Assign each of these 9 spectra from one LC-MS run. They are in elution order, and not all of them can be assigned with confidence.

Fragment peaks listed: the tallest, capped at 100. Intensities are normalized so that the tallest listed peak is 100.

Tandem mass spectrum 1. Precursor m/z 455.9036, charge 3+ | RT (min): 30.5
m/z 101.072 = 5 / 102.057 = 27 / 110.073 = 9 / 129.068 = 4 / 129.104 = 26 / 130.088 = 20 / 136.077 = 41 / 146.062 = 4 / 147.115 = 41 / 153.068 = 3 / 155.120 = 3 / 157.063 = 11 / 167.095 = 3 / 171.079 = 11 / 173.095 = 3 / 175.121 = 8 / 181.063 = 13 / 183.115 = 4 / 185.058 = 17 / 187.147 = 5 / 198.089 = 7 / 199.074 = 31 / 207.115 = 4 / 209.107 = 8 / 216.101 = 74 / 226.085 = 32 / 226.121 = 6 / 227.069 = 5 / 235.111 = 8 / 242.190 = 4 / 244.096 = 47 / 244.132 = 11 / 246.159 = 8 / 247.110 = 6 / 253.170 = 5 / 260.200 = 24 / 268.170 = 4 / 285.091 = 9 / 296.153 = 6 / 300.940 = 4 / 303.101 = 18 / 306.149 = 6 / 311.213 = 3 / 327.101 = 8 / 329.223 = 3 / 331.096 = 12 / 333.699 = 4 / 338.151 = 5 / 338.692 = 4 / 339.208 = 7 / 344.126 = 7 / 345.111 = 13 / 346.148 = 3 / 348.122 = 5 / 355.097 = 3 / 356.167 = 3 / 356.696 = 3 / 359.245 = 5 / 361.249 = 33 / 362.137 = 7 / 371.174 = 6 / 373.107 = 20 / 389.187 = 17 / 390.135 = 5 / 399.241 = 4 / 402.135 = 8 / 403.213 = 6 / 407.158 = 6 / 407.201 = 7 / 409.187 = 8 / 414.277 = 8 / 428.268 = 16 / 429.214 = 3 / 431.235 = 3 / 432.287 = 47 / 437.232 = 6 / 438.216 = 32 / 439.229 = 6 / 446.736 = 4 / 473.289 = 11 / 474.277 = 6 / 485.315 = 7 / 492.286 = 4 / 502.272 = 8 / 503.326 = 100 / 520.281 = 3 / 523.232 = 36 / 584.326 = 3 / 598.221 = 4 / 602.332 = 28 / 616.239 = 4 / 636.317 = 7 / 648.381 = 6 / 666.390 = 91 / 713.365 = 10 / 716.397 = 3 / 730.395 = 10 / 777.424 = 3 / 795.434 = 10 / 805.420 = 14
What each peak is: 101.072 is Imm-Q | 102.057 is Imm-E | 110.073 is Imm-H | 175.121 is y1 | 209.107 is b2 | 246.159 is y2 | 338.151 is b3 | 356.696 is y6-H2O++ | 359.245 is y3 | 409.187 is b4 | 473.289 is y4 | 523.232 is b5 | 584.326 is y5-H2O | 602.332 is y5 | 636.317 is b6 | 713.365 is y6-NH3 | 730.395 is y6
Peptide: HAEANIQENIAR (90%)
Intensity explained: 15%

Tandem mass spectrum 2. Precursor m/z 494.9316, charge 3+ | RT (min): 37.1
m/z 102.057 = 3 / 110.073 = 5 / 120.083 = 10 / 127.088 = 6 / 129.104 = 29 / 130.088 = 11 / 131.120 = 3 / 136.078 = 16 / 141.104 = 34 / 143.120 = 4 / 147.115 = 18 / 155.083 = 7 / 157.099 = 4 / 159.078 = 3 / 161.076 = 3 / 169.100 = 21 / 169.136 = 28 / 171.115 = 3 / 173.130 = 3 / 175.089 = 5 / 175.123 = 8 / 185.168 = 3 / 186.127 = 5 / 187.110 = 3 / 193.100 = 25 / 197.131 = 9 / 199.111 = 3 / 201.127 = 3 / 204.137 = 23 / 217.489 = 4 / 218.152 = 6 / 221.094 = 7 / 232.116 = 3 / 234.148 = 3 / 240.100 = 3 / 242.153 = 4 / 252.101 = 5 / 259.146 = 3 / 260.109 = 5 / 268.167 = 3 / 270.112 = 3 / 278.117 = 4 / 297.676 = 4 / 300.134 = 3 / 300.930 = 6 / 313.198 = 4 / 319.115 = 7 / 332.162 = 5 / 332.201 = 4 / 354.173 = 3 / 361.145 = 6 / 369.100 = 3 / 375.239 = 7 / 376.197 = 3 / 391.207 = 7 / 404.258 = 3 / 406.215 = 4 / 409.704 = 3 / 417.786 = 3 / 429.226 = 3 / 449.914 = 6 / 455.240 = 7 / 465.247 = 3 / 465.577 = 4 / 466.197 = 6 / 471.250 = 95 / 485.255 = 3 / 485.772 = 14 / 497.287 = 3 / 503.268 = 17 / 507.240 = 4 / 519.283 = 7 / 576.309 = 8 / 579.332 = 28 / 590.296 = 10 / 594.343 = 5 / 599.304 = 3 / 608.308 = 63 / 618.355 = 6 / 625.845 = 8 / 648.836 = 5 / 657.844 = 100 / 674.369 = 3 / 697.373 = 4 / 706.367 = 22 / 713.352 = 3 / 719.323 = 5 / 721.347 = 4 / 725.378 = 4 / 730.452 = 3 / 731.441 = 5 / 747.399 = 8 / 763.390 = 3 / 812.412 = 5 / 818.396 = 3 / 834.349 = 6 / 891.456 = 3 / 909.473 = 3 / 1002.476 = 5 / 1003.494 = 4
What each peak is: 129.104 is y1-H2O | 130.088 is y1-NH3 | 141.104 is a2 | 147.115 is y1 | 169.100 is b2 | 186.127 is y2-H2O | 187.110 is y2-NH3 | 204.137 is y2 | 268.167 is b3 | 406.215 is y3 | 409.704 is y7++ | 471.250 is y13+++ | 485.255 is y4-H2O | 503.268 is y4 | 590.296 is y5 | 594.343 is internal PVGRPS | 599.304 is y11-H2O++ | 608.308 is y11++ | 648.836 is y12-H2O++ | 657.844 is y12++ | 697.373 is y13-H2O++ | 706.367 is y13++ | 721.347 is y6 | 818.396 is y7 | 1002.476 is y9
Peptide: APVGRPSPMSPW[Oxidation]GK (65%); else APVGRPSPM[Oxidation]SPWGK (20%)
The fragments leave the site open.
Source protein: Large ribosomal subunit protein uL2 (rplB, A0AB35G078)

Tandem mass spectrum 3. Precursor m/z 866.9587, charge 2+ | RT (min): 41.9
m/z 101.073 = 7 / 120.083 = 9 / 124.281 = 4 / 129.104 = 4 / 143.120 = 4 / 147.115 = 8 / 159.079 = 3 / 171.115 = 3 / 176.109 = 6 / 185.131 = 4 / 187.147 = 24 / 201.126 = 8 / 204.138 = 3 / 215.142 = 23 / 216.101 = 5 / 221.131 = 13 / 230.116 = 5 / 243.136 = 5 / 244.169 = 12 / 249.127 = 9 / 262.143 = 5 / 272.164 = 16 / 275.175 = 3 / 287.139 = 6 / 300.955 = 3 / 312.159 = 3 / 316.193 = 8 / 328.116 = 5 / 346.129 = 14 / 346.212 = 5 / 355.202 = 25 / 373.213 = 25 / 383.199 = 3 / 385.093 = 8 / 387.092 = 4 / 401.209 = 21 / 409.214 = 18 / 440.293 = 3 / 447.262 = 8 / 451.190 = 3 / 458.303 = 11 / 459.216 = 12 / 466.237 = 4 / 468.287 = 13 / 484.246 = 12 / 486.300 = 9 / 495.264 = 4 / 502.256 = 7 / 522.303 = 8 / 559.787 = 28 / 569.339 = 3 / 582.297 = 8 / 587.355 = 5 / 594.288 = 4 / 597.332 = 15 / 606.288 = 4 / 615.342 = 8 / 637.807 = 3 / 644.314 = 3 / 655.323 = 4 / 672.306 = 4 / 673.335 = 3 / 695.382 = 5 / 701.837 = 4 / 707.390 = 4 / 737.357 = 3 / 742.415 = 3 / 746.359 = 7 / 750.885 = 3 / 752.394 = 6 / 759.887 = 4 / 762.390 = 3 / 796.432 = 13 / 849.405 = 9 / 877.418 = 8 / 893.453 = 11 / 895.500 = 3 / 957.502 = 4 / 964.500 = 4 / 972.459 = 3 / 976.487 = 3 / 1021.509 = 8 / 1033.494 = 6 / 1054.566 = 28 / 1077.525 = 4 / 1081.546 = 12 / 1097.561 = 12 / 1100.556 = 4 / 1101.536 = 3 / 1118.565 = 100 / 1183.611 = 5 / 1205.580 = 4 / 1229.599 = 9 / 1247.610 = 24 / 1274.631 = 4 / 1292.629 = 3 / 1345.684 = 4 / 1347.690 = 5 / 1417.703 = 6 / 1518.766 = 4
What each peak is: 101.073 is Imm-Q | 129.104 is y1-H2O | 143.120 is internal GI-CO | 147.115 is y1 | 159.079 is internal TG | 171.115 is internal GI | 187.147 is a2 | 215.142 is b2 | 243.136 is internal IE | 272.164 is internal ITG | 275.175 is y2 | 316.193 is b3 | 346.212 is y3 | 355.202 is b4-H2O | 373.213 is b4 | 401.209 is internal TGIE | 447.262 is y4 | 458.303 is a5 | 468.287 is b5-H2O | 486.300 is b5 | 502.256 is y10-H2O++ | 559.787 is y11++ | 597.332 is b6-H2O | 615.342 is b6 | 707.390 is y6 | 750.885 is y15-H2O++ | 759.887 is y15++ | 893.453 is y8 | 1021.509 is y10 | 1054.566 is y11-CH4SO | 1100.556 is y11-H2O | 1101.536 is y11-NH3 | 1118.565 is y11 | 1183.611 is y12-CH4SO | 1229.599 is y12-H2O | 1247.610 is y12 | 1518.766 is y15
Peptide: TITGIEPGAGEM[Oxidation]ITAQK (99%)
Intensity explained: 57%
Source protein: ABC transporter permease/substrate binding protein (KIJ07_03280, A0ABS7V255)

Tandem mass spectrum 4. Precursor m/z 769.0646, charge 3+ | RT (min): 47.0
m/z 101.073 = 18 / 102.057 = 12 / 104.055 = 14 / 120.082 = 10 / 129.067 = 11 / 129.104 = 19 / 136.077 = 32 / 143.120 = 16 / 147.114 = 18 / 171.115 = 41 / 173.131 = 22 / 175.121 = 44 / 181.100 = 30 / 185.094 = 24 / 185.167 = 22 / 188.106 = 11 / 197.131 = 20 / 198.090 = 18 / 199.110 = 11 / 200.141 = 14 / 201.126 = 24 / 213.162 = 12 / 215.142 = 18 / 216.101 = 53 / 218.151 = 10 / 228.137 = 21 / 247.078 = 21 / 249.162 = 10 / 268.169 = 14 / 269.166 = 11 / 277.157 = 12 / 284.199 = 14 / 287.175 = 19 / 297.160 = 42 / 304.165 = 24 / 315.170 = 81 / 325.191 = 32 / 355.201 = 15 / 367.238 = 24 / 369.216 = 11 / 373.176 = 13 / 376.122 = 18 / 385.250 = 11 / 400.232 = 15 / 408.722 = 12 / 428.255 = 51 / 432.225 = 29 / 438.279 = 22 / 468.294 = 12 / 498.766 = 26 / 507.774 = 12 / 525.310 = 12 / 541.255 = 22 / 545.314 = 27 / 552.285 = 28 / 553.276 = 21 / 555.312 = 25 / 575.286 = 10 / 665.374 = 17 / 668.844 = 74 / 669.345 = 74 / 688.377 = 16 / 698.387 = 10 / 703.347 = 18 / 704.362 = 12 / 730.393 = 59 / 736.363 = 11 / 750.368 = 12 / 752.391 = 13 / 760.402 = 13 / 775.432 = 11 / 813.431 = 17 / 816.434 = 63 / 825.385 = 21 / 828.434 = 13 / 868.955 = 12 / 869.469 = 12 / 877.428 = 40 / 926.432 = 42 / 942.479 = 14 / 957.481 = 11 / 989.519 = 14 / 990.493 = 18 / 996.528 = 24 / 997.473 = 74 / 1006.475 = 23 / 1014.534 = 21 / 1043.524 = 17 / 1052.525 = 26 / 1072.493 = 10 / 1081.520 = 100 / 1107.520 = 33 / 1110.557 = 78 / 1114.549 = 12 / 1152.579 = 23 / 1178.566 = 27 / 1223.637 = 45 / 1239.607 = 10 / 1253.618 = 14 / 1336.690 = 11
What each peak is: 101.073 is Imm-Q | 102.057 is Imm-E | 104.055 is Imm-M | 136.077 is Imm-Y | 175.121 is y1 | 228.137 is internal AVG | 304.165 is y2 | 315.170 is internal SAVG | 355.201 is internal PSAV | 369.216 is b4 | 432.225 is y3 | 468.294 is b5 | 525.310 is b6 | 545.314 is y4 | 575.286 is internal PSAVGY | 688.377 is b7 | 730.393 is y6 | 736.363 is y13-H2O++ | 813.431 is y7-CH4SO | 816.434 is b8 | 877.428 is y7 | 942.479 is y8-CH4SO | 996.528 is b10-H2O | 1006.475 is y8 | 1014.534 is b10 | 1043.524 is y9-CH4SO | 1107.520 is y9 | 1178.566 is y10
Peptide: IPSAVGYQPTLATEM[Oxidation]GQLQER (99%)
Intensity explained: 30%

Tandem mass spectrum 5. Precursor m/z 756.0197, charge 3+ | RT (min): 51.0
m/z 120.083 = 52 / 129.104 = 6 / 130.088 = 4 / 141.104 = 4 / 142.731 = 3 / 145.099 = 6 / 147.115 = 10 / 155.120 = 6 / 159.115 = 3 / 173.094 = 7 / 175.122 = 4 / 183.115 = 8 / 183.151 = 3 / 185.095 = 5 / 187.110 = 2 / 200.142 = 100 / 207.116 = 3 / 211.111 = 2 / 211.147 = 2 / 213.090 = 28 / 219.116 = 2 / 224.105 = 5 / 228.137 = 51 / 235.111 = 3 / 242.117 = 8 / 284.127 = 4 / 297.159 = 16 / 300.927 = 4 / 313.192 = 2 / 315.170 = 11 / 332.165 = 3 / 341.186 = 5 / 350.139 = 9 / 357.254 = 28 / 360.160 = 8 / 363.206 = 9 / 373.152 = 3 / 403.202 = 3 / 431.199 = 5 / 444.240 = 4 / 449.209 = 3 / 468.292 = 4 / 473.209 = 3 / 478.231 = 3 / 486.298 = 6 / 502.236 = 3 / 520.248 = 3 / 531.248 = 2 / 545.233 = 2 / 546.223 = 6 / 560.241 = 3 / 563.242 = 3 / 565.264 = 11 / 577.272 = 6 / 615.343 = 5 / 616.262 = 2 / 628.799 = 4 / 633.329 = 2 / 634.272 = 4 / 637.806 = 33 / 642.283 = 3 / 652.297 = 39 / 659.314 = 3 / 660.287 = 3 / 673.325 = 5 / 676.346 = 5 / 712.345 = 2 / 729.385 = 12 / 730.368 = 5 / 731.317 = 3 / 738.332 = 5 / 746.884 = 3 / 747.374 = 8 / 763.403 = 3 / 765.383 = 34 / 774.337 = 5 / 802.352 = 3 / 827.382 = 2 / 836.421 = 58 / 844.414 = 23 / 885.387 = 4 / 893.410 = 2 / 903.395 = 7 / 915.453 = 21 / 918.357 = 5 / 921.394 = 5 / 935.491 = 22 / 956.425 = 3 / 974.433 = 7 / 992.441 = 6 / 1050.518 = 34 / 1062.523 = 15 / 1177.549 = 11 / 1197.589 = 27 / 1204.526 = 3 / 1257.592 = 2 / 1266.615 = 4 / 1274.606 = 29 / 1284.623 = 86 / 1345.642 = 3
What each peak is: 120.083 is Imm-F | 129.104 is y1-H2O | 130.088 is y1-NH3 | 145.099 is a2 | 147.115 is y1 | 173.094 is b2 | 242.117 is b3-H2O | 284.127 is internal APD | 341.186 is b4-H2O | 357.254 is y3 | 360.160 is internal PDF | 431.199 is internal FAPD | 468.292 is y4-H2O | 486.298 is y4 | 531.248 is b6 | 546.223 is internal PDFAD | 615.343 is y5 | 628.799 is y11-H2O++ | 637.806 is y11++ | 642.283 is b7-H2O | 660.287 is b7 | 673.325 is y12++ | 729.385 is y6 | 774.337 is b9 | 827.382 is y7-NH3 | 844.414 is y7 | 903.395 is b10-H2O | 915.453 is y8 | 974.433 is b11-H2O | 992.441 is b11 | 1062.523 is y9 | 1177.549 is y10 | 1204.526 is b13 | 1274.606 is y11 | 1345.642 is y12
Peptide: ATSVGDEGGFAPDFADNEEPLK (99%)
Intensity explained: 33%
Probable co-eluting peptide: NISFDVALSSDTSR, 2+, precursor 756.38. Ions: 175.122 is y1 | 228.137 is b2 | 315.170 is b3 | 363.206 is y3 | 478.231 is y4 | 565.264 is y5 | 577.272 is b5 | 652.297 is y6 | 747.374 is b7 | 765.383 is y7 | 836.421 is y8 | 935.491 is y9 | 1050.518 is y10 | 1197.589 is y11 | 1284.623 is y12

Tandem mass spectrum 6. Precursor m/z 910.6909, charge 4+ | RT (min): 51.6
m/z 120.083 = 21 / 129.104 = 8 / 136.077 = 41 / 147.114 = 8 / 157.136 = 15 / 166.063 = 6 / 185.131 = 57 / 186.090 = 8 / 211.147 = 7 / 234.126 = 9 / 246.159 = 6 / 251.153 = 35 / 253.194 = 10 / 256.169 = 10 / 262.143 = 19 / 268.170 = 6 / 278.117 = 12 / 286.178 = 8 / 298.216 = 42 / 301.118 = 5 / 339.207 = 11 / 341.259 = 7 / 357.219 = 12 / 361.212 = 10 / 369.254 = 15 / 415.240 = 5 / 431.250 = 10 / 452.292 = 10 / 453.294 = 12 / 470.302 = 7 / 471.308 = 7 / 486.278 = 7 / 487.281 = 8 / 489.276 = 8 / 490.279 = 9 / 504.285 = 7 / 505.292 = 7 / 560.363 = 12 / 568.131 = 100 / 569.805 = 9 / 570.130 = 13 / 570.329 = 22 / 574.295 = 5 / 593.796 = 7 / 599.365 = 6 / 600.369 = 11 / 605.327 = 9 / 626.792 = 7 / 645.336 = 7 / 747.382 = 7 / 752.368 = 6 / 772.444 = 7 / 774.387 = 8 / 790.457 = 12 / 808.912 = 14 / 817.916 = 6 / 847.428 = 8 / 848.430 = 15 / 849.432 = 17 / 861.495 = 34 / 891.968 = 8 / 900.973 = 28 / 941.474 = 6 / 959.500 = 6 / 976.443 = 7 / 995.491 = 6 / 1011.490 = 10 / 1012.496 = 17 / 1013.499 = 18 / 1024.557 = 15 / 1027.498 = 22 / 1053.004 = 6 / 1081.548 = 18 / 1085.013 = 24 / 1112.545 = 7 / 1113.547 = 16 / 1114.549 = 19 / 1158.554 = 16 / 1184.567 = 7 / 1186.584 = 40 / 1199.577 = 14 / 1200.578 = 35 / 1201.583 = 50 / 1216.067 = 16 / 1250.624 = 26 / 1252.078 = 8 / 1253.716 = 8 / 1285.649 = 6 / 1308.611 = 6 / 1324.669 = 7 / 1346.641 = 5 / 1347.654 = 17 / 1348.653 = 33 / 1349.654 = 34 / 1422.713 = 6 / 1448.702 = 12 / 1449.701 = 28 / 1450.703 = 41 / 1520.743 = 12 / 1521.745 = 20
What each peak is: 120.083 is Imm-F | 136.077 is Imm-Y | 246.159 is y2 | 251.153 is b2 | 301.118 is internal NAD | 431.250 is b8++ | 560.363 is b5 | 569.805 is b10++ | 574.295 is y5 | 593.796 is y11++ | 605.327 is b11++ | 645.336 is y6 | 772.444 is b7-H2O | 774.387 is y7 | 790.457 is b7 | 861.495 is b8 | 941.474 is y17++ | 976.443 is y9 | 995.491 is y19-CH4SO++ | 1024.557 is b9 | 1027.498 is y19++ | 1085.013 is y20++ | 1158.554 is y21++ | 1186.584 is y11 | 1216.067 is y22++ | 1285.649 is y12 | 1308.611 is y24++ | 1324.669 is b12 | 1422.713 is y13
Peptide: LHPLVTEAYNADFDGDQM[Oxidation]AIHVPLSDEAQAEAR (99%)
Intensity explained: 27%

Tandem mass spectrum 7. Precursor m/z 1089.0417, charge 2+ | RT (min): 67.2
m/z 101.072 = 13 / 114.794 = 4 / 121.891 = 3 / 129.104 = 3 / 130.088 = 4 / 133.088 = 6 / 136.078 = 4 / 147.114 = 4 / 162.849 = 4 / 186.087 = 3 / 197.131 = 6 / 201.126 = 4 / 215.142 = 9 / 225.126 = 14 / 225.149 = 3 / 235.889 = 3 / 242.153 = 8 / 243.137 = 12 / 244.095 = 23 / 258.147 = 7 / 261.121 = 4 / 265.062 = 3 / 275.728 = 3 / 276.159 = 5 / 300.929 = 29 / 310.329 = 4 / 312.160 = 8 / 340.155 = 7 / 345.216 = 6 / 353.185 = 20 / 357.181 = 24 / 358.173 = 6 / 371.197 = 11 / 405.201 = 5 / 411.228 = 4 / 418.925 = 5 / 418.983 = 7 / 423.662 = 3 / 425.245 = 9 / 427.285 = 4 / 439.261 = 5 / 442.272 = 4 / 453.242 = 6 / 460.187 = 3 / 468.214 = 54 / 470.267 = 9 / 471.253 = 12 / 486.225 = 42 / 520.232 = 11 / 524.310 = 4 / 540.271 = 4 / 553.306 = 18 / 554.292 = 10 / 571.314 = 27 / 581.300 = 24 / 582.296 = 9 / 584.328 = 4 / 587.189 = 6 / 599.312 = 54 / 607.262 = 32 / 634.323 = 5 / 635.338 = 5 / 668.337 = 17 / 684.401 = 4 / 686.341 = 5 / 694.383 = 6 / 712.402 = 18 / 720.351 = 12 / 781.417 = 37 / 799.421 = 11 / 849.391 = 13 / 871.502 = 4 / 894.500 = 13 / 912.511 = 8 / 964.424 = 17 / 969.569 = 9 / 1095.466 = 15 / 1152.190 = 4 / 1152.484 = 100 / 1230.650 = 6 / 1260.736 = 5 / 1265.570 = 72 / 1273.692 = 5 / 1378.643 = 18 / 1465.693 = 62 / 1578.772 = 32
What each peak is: 101.072 is Imm-Q | 129.104 is y1-H2O | 130.088 is y1-NH3 | 147.114 is y1 | 201.126 is internal IS | 215.142 is a2 | 225.126 is b2-H2O | 242.153 is internal LQ | 243.137 is b2 | 244.095 is internal QD | 258.147 is y2-H2O | 276.159 is y2 | 353.185 is b3-H2O | 357.181 is internal LQD | 371.197 is b3 | 405.201 is y3 | 468.214 is b4-H2O | 470.267 is internal LQDI | 486.225 is b4 | 520.232 is y4 | 571.314 is a5 | 581.300 is b5-H2O | 599.312 is b5 | 607.262 is y5 | 684.401 is a6 | 694.383 is b6-H2O | 712.402 is b6 | 720.351 is y6 | 781.417 is b7-H2O | 799.421 is b7 | 849.391 is y7 | 894.500 is b8-H2O | 912.511 is b8 | 964.424 is y8 | 1095.466 is y9 | 1152.484 is y10 | 1265.570 is y11 | 1378.643 is y12 | 1465.693 is y13 | 1578.772 is y14
Peptide: ELQDIISILGMDELSDEEK (99%)
Intensity explained: 75%

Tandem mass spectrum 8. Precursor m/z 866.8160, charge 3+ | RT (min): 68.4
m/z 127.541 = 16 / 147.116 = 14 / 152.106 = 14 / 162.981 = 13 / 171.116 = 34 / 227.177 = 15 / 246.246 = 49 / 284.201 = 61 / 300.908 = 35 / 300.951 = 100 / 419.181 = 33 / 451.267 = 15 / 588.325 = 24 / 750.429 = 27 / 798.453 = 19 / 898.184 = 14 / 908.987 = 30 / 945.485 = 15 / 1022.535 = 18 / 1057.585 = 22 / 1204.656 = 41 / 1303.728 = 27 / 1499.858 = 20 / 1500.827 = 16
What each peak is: 171.116 is b2 | 227.177 is internal LL | 284.201 is b3 | 451.267 is y3 | 588.325 is y4 | 750.429 is y12++ | 1022.535 is y17++ | 1057.585 is y8 | 1204.656 is y9 | 1303.728 is y10 | 1499.858 is y12
Peptide: GLLLSAVESNDPVVFLENIHLYR (90%)
Intensity explained: 45%

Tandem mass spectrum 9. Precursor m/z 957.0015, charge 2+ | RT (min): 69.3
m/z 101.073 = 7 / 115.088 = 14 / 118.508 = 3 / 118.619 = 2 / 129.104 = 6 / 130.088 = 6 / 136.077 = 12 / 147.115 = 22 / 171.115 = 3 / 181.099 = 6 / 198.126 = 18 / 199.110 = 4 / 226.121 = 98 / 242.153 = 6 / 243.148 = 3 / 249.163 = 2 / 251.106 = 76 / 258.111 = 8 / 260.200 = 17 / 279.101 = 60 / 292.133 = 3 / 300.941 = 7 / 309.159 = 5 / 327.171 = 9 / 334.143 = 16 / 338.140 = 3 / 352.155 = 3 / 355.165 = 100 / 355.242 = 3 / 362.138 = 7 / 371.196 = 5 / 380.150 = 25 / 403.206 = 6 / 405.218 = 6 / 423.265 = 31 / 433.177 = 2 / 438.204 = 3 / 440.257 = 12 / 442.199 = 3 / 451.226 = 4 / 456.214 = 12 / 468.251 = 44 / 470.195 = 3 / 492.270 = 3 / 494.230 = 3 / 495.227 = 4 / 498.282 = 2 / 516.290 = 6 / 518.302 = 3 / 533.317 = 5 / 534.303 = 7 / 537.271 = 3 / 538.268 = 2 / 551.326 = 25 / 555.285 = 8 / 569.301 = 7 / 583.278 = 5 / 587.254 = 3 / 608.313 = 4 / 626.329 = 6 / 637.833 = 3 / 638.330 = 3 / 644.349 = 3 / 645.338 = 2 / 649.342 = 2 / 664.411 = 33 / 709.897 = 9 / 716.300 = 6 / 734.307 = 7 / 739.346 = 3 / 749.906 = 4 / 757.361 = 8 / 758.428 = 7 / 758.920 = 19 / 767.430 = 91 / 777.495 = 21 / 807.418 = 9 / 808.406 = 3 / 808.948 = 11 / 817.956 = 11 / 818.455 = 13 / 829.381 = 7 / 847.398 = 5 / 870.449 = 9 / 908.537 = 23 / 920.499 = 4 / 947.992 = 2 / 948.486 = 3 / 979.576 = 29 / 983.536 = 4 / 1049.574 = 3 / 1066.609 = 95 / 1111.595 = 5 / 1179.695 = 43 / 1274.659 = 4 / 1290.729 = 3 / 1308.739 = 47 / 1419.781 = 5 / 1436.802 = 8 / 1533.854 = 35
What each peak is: 101.073 is Imm-Q | 129.104 is y1-H2O | 130.088 is y1-NH3 | 136.077 is Imm-Y | 147.115 is y1 | 171.115 is internal TP-CO | 181.099 is internal TP-H2O | 198.126 is internal PQ-CO | 199.110 is internal TP | 226.121 is internal PQ | 242.153 is internal LQ | 251.106 is a2 | 258.111 is internal QE | 260.200 is y2 | 279.101 is b2 | 292.133 is internal QY | 309.159 is internal TPQ-H2O | 327.171 is internal TPQ | 352.155 is a3 | 355.165 is internal PQE | 362.138 is b3-H2O | 371.196 is internal QEI | 380.150 is b3 | 403.206 is internal ISAM | 405.218 is internal LQY | 423.265 is y3 | 456.214 is internal TPQE | 468.251 is internal PQEI | 518.302 is internal ILQY | 533.317 is y4-H2O | 534.303 is y4-NH3 | 551.326 is y4 | 555.285 is internal PQEIS | 587.254 is b5-H2O | 664.411 is y5 | 709.897 is y12-H2O++ | 716.300 is b6-H2O | 734.307 is b6 | 758.428 is y13-H2O++ | 758.920 is y13-NH3++ | 767.430 is y13++ | 777.495 is y6 | 808.948 is y14-H2O++ | 817.956 is y14++ | 818.455 is y14++ 13C | 829.381 is b7-H2O | 847.398 is b7 | 908.537 is y7 | 947.992 is precursor-H2O++ | 948.486 is precursor-NH3++ | 979.576 is y8 | 1049.574 is y9-NH3 | 1066.609 is y9 | 1179.695 is y10 | 1290.729 is y11-H2O | 1308.739 is y11 | 1419.781 is y12-NH3 | 1436.802 is y12 | 1533.854 is y13
Peptide: DYTPQEISAMILQYIK (99%)
Intensity explained: 86%

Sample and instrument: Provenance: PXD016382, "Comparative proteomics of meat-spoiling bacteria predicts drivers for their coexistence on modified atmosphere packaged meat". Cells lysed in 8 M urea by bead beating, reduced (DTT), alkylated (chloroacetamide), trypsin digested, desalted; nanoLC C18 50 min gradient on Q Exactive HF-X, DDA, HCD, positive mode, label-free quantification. The protease here was trypsin. The fragmentation method was HCD, and the measurements were made on Q Exactive HF-X.